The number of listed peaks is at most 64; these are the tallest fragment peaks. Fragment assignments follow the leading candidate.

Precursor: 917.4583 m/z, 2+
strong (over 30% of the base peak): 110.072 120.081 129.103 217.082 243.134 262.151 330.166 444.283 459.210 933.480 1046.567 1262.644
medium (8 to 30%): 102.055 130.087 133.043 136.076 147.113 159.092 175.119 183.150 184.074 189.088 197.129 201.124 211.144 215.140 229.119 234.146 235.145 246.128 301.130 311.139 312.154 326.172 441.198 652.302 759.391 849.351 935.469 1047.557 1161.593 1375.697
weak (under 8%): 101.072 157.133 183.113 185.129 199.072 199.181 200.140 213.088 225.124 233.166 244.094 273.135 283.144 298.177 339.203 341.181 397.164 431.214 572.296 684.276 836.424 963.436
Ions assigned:
ion	m/z
y1 +R	175.119
y2 +S	262.151
y5 +FQD	652.302
y7 +AL	836.424
y8 +P	933.480
y9 +L	1046.567
y10 +D	1161.593
y11 +T	1262.644
b2 +SE	217.082
b3 +I	330.166
b4 +E	459.210
b5 +I	572.296
b2-H2O	199.072
b3-H2O	312.154
b4-H2O	441.198
a2	189.088
a4	431.214
int. AL-CO	157.133
int. LP-CO	183.150
int. AL	185.129
int. IT-H2O	197.129
int. DL-CO	201.124
int. LP	211.144
int. IT	215.140
int. EI-H2O	225.124
int. DL	229.119
int. EI	243.134
int. QD	244.094
int. DLP	326.172
Q immonium	101.072
E immonium	102.055
F immonium	120.081
ID: SEIEITDLPALFQDSR
Probability: 90%
Mods: none
Formula: C80H128N20O29
Monoisotopic mass: 1832.9156 Da
Mass error: -7.4 ppm
Cleavages seen: 11 of 15
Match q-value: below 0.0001
Protein match: Phenol 2-monooxygenase (NCU03023, Q7SGZ3)
Protein's organism: Neurospora crassa
Stretches of unproven order: S1-E2, A10-L11, F12-D14

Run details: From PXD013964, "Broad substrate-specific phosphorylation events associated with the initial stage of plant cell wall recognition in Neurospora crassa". Source organism: Neurospora crassa. Sample conditions: strain: FGSC 2489; genotype: wild type; medium: Vogel's salts, pre-grown on 2% sucrose; treatment: cellobiose; dose: 0.5%; time: 2 minute. The peptides come from proteins digested with trypsin. Run on Q Exactive.